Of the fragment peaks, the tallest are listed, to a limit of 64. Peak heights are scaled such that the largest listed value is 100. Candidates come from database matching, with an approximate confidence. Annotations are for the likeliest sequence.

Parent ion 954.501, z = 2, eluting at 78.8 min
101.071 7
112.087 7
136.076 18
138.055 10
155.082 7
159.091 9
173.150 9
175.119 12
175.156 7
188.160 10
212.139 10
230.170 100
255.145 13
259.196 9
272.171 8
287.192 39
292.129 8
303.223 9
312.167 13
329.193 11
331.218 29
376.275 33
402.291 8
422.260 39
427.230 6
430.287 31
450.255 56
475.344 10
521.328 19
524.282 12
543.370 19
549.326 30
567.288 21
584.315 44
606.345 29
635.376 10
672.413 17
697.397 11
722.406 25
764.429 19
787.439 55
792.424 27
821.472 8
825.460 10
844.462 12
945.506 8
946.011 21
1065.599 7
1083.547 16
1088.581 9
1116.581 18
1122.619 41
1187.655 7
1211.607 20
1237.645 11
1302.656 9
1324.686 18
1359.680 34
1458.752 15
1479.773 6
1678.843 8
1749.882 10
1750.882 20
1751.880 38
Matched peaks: 175.119 is y1, 272.171 is y2, 329.193 is y3, 584.315 is y6, 697.397 is y7, 825.460 is y8, 1116.581 is y10, 1302.656 is y11, 1359.680 is y12, 1458.752 is y13, 287.192 is b1, 450.255 is b2, 549.326 is b3, 606.345 is b4, 792.424 is b5, 1083.547 is b7, 1211.607 is b8, 1324.686 is b9, 255.145 is y2-NH3, 312.167 is y3-NH3, 567.288 is y6-NH3, 259.196 is a1, 422.260 is a2, 521.328 is a3, 764.429 is a5, 155.082 is int. PG, 292.129 is int. YQ, 101.071 is Q immonium, 112.087 is R-NH3 immonium, 136.076 is Y immonium, 159.091 is W immonium, 230.170 is whole tag
Possible identities:
1. (+229.16)-GYVGWYQQLPGTGPR	very strong
Formula: C86[13C]4H131N22[15N]O23
Calculated mass: 1906.9893 Da
Explained intensity: 57%
Cleavages seen: 11 of 14
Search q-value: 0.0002
Neutral mass: 1906.987 Da
Residues the ladder does not order: Y6-Q7, P10-T12

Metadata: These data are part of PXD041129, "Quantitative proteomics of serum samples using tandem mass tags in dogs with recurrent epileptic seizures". This one is from Canis lupus. Conditions of this sample: material: serum. Peptides were generated by digestion with trypsin. The peptides were measured on Q Exactive.